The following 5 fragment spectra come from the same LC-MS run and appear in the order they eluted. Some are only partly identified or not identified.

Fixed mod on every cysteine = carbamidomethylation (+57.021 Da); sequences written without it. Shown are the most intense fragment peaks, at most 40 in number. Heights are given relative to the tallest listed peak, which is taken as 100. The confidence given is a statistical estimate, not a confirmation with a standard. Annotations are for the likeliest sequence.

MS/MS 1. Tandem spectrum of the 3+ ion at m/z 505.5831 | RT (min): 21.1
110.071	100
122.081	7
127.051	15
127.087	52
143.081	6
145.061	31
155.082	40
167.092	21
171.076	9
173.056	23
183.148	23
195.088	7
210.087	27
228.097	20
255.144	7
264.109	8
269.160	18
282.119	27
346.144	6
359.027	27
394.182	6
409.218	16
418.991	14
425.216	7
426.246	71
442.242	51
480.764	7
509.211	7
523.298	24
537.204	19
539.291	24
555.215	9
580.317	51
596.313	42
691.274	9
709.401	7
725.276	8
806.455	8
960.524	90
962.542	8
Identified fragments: y4+ at 442.242 | y5+ +P at 539.291 | y6+ +G at 596.313 | y7+ +I at 709.401 | y8+ +P at 806.455 | y10+ +PG at 960.524 | y10++ at 480.764 | b2+ +DG at 173.056 | b6+ at 555.215 | y2-NH3+ at 255.144 | y4-NH3+ at 425.216 | b6-H2O+ at 537.204 | b8-H2O+ at 691.274 | b8-H2O++ at 346.144 | a2+ at 145.061 | PG-CO internal at 127.087 | P(+15.99)G-CO internal at 143.081 | PG internal at 155.082 | GH-CO internal at 167.092 | P(+15.99)G internal at 171.076 | GH internal at 195.088 | SGH-H2O internal at 264.109 | SGH internal at 282.119 | immonium H at 110.071
Peptide: DGTSGHPGPIGPP(+15.99)GPR
How sure: 35%

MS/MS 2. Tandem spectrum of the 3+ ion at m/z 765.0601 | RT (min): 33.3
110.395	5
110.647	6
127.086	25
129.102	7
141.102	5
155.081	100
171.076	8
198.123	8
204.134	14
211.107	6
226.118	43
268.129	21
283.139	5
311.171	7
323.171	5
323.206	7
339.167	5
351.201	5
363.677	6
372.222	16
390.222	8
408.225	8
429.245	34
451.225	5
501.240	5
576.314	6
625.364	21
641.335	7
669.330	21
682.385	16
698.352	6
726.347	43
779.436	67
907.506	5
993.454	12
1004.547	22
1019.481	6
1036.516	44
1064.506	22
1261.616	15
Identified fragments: y2+ +GK at 204.134 | y4+ +PA at 372.222 | y5+ +G at 429.245 | y7+ +PV at 625.364 | y8+ +G at 682.385 | y9+ +P at 779.436 | y9++ at 390.222 | y12+ +PGA at 1004.547 | b5+ at 501.240 | b12+ at 1064.506 | y1-H2O+ at 129.102 | b25-H2O++ at 1036.516 | GP-CO internal at 127.086 | GP internal at 155.081 | PGA internal at 226.118 | GAPG internal at 283.139 | GPVG internal at 311.171 | PPGA internal at 323.171 | PSGP internal at 339.167 | PGPV internal at 351.201 | PGPVG internal at 408.225 | PGAPGA internal at 451.225
Peptide: RGETGPSGPPGAPGAPGAPGPVGPAGK
How sure: 90%
Error: -1.1 ppm | Cleavages seen: 9 of 26

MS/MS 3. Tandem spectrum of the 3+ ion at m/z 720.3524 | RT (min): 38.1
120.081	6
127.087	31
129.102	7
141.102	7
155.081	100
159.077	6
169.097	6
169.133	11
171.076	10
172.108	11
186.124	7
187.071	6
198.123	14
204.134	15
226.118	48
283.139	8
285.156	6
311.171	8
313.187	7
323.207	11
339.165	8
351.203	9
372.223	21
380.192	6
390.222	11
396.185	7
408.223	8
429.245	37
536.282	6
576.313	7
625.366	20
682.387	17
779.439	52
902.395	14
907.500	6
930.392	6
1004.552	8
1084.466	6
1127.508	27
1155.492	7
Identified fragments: y2+ +GK at 204.134 | y4+ +PA at 372.223 | y5+ +G at 429.245 | y7+ +PV at 625.366 | y7++ at 313.187 | y8+ +G at 682.387 | y9+ +P at 779.439 | y9++ at 390.222 | y11+ +GA at 907.500 | y12+ +P at 1004.552 | b11+ at 930.392 | b13+ +PG at 1084.466 | b14+ +A at 1155.492 | y1-H2O+ at 129.102 | y2-H2O+ at 186.124 | a11+ at 902.395 | a14+ at 1127.508 | PGA internal at 226.118 | GAPG internal at 283.139 | GPVG internal at 311.171 | PSGP internal at 339.165 | PGPV internal at 351.203 | PGAPG internal at 380.192 | PGPVG internal at 408.223
Peptide: GETGPSGPPGAPGAPGAPGPVGPAGK with a sodium ion in place of a proton (+21.982 Da); the site is not settled
How sure: 40%

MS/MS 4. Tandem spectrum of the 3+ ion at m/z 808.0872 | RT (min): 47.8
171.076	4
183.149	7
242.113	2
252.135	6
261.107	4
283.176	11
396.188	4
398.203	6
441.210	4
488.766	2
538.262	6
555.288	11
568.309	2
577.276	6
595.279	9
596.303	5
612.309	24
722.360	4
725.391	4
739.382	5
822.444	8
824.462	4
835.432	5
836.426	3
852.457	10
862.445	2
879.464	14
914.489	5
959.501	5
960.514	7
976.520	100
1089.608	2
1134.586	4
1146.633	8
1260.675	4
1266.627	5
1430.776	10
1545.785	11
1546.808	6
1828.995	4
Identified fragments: y5+ at 555.288 | y6+ +G at 612.309 | y7+ +I at 725.391 | y8+ +P at 822.444 | y9+ +G at 879.464 | y10+ +P at 976.520 | y10++ at 488.766 | y11+ +L at 1089.608 | y12+ +G at 1146.633 | y13+ +N at 1260.675 | y15+ +GL at 1430.776 | y16+ +D at 1545.785 | y19++ +PGK at 914.489 | y25++ at 1134.586 | b3+ +GPP at 252.135 | b5+ +GS at 396.188 | b8+ +AGA at 595.279 | y4-NH3+ at 441.210 | y5-NH3+ at 538.262 | y9-NH3+ at 862.445 | y10-NH3+ at 959.501 | b8-H2O+ at 577.276 | P(+15.99)G internal at 171.076 | PGS internal at 242.113 | PGK internal at 283.176 | PGKD internal at 398.203 | PGKDGL internal at 568.309
Peptide: GPPGSAGAPGKDGLNGLPGPIGPP(+15.99)GP(+15.99)R
How sure: 50%
Other contenders: GPPGSAGAPGKDGLNGLPGPIGP(+15.99)P(+15.99)GPR (20%)

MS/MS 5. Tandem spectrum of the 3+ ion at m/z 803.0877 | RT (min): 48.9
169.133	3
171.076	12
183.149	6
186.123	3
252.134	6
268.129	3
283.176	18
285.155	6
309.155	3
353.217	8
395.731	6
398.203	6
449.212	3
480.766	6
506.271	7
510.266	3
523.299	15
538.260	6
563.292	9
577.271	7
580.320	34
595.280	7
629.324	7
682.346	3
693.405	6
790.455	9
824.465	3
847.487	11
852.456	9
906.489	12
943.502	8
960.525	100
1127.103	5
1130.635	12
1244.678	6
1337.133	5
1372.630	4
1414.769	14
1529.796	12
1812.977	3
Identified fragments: y5+ at 523.299 | y6+ +G at 580.320 | y7+ +I at 693.405 | y8+ +P at 790.455 | y8++ at 395.731 | b3+ +GPP at 252.134 | b4+ +G at 309.155 | y5-NH3+ at 506.271 | y6-NH3+ at 563.292 | b6-H2O+ at 449.212 | PGK internal at 283.176 | GIN internal at 285.155 | PGKD internal at 398.203
Peptide: GPPGSAGSPGKDGINGIPGPIGPPGPR with an M+1 precursor
How sure: 80%
Other contenders: GPPGSAGSPGKDGIN(+0.98)GIPGPIGPPGPR (5%)

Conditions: Sample details: organism: Homo sapiens; material: skin, hip; extract: insoluble ECM fraction (CNBr digest). Digestion of the proteins employed trypsin. Instrument | LTQ Orbitrap Velos.